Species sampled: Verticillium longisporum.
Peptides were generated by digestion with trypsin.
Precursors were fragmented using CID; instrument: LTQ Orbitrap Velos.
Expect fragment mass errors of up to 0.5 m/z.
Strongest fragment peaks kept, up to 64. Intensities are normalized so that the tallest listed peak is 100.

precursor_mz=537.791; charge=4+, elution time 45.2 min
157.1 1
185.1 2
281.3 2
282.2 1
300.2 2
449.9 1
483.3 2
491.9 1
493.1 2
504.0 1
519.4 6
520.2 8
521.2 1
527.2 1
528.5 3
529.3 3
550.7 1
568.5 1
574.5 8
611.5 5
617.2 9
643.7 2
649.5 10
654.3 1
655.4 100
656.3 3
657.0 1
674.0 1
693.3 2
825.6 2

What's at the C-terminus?
Arginine, i.e. R.

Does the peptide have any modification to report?
No, none to report.

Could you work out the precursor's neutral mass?
Applying (m/z − 1.00728) × 4 yields 2147.135 Da.

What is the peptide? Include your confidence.
- AIDQATTTLHEVTHLTQIR (99%)

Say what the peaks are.
y14++ (825.6), y15+++ (574.5), y17+++ (655.4), y18+++ (693.3), y17-H2O+++ (649.5), y10++ or y16+++ (617.2)

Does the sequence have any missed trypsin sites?
None were missed.

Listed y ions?
y14, y15, y17 and y18.

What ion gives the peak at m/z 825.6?
The peak at m/z 825.6 is y14++: the last 14 residues (TTTLHEVTHLTQIR), charge 2+.